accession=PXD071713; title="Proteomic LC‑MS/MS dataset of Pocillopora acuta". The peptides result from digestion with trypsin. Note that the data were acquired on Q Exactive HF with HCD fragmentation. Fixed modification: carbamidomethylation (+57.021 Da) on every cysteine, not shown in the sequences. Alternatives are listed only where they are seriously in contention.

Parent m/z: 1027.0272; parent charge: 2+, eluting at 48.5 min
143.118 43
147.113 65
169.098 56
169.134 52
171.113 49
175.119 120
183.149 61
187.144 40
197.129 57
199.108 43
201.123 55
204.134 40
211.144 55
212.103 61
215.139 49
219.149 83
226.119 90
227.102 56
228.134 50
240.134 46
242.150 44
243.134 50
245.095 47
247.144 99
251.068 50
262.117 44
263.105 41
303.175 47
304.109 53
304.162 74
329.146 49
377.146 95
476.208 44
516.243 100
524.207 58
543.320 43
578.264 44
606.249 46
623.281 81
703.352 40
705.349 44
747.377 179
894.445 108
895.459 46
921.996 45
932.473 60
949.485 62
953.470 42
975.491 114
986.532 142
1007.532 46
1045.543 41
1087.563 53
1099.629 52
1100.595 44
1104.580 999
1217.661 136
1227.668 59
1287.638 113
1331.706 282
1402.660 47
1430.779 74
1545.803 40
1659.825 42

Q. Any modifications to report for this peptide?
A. None to report.

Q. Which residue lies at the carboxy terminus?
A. Arginine, i.e. R.

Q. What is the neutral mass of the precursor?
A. 2052.040 Da = 2 × (m/z − 1.00728).

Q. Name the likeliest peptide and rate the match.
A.
* VFFNDVNLPLFGSNSVAGR	high, 99%

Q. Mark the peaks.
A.
| m/z | ion |
|---|---|
| 1104.580 | y_11 |
| 1331.706 | y_13 |
| 747.377 | y_8 |
| 1217.661 | y_12 |
| 175.119 | y_1 |
| 894.445 | y_9 |
| 247.144 | b_2 |
| 377.146 | FND internal |
| 219.149 | a_2 |
| 623.281 | b_5 |
| 1430.779 | y_14 |
| 949.485 | b_8 |
| 183.149 | LP-CO internal |
| 211.144 | LP internal |
| 1087.563 | y_11-NH3 |
| 228.134 | NL internal |
| 329.146 | NDV internal |
| 171.113 | VA internal |
| 303.175 | y_3 |
| 895.459 | y_17-NH3²⁺ |
| 1007.532 | y_10 |
| 606.249 | b_5-NH3 |
| 262.117 | FN internal |
| 143.118 | VA-CO internal |
| 1659.825 | y_16 |
| 1545.803 | y_15 |

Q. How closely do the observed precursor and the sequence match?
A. Expected m/z 1027.0287; deviation -1.5 ppm.

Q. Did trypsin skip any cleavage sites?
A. No site was missed.